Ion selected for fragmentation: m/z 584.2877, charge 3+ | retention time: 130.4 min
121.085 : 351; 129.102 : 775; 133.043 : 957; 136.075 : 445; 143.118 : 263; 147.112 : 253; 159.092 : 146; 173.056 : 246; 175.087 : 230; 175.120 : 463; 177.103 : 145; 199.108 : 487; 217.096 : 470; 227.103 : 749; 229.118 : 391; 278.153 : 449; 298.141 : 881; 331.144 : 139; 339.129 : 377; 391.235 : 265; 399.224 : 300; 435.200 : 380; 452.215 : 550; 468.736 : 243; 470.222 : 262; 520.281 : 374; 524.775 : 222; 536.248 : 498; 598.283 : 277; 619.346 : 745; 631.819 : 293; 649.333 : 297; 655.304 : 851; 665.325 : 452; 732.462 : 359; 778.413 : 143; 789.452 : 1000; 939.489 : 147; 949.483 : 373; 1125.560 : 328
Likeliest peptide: (cam)-DPSIQGFC(cam)GIVEIMK (fairly high)
Calculated monoisotopic mass: 1749.8430 Da; Intensity explained: 49%; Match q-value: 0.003; Protein: Vitellogenin (NEMVEDRAFT_v1g205229, A7S177); Location: 1027-1041; Measured neutral mass: 1749.841 Da
Ions assigned: 147.112 = y1; 278.153 = y2; 391.235 = y3; 520.281 = y4; 619.346 = y5; 789.452 = y7; 949.483 = y8; 173.056 = b1; 470.222 = b4; 598.283 = b5; 655.304 = b6; 129.102 = y1-H2O; 339.129 = b3-H2O; 452.215 = b4-H2O; 331.144 = internal C(cam)GI; 399.224 = internal GIVE; 133.043 = immonium C(cam)

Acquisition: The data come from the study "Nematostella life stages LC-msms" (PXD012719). Organism(s): Nematostella vectensis. Digest: trypsin. Acquisition: HCD on Q Exactive.